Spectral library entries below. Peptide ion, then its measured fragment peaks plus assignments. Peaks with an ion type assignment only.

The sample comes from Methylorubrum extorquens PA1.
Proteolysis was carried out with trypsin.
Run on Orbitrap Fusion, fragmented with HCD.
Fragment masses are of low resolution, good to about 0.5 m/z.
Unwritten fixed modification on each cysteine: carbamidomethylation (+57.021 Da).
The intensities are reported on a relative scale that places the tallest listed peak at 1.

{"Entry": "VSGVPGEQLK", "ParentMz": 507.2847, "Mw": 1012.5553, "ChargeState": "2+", "ms2": [[129.19,0.254,"y1-H2O"],[147.27,0.052,"y1"],[169.19,0.100,"b2-H2O"],[187.16,0.171,"b2"],[216.09,0.059,"a3"],[226.08,0.257,"b3-H2O"],[244.07,0.214,"b3"],[315.21,0.354,"a4"],[336.29,0.167,"y6^2"],[343.21,0.105,"b4"],[385.73,0.042,"y7^2"],[388.26,0.037,"y3"],[497.45,0.045,"b6"],[574.46,0.051,"y5"],[671.45,1.000,"y6"],[672.49,0.210,"y6 13C"],[827.63,0.103,"y8"],[914.52,0.038,"y9"]]}
Match probability: 99%

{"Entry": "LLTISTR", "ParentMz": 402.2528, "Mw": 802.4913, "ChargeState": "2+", "ms2": [[175.08,0.178,"y1"],[199.10,0.717,"a2"],[227.18,0.195,"b2"],[310.28,0.073,"b3-H2O"],[346.13,0.118,"y3-NH3 or y6^2"],[363.19,0.296,"y3"],[364.29,0.036,"y3 13C"],[476.32,0.246,"y4"],[477.17,0.031,"y4 13C"],[560.31,0.038,"y5-NH3"],[577.38,1.000,"y5"],[578.33,0.292,"y5 13C"],[672.44,0.103,"y6-H2O"],[690.57,0.086,"y6"]]}
Match probability: 99%

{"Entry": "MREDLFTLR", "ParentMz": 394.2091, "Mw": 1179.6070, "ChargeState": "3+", "ms2": [[120.18,0.900,"Imm-F"],[157.10,0.035,"y1-H2O"],[158.12,0.067,"y1-NH3"],[175.09,0.383,"y1"],[271.22,0.124,"y2-NH3 or b2-NH3"],[288.14,0.247,"b2 or y2"],[389.22,0.687,"y3"],[390.28,0.131,"y3 13C"],[417.19,0.039,"b3"],[518.27,0.152,"y4-H2O"],[532.21,1.000,"b4"],[533.19,0.252,"b4 13C"],[536.33,0.316,"y4"],[537.36,0.097,"y4 13C"],[645.32,0.281,"b5"],[646.40,0.115,"b5 13C"]]}
Match probability: 99%

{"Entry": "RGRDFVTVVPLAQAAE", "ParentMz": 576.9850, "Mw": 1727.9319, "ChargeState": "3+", "ms2": [[120.20,0.103,"Imm-F"],[129.11,0.115,"a1"],[148.00,0.139,"y1"],[219.17,0.165,"y2"],[376.72,0.118,"b10^3"],[438.04,0.258,"b12^3"],[466.29,0.107,"b8^2"],[489.23,0.040,"y5"],[504.65,0.175,"b14^3"],[516.02,0.436,"b9^2"],[564.59,0.050,"b10^2"],[621.18,1.000,"b11^2"],[656.65,0.433,"b12^2"],[720.39,0.152,"b13^2"],[756.31,0.293,"b14^2"],[791.57,0.058,"b15^2"]]}
Match probability: 99%

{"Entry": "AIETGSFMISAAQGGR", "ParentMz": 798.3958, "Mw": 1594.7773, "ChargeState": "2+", "ms2": [[120.05,0.109,"Imm-F"],[157.25,0.538,"a2"],[175.12,0.151,"y1"],[185.14,0.327,"b2"],[289.20,0.270,"y3"],[314.22,0.233,"b3"],[417.19,0.221,"y4"],[488.18,0.271,"y5"],[559.27,0.431,"b6 or y6"],[646.35,1.000,"y7"],[647.38,0.156,"y7 13C"],[759.52,0.688,"y8"],[760.60,0.262,"y8 13C"],[890.66,0.480,"y9"],[891.52,0.148,"y9 13C"],[1037.59,0.425,"y10"],[1038.56,0.122,"y10 13C"],[1181.62,0.470,"y12"],[1182.68,0.133,"y12 13C"],[1282.74,0.137,"y13"]]}
Match probability: 99%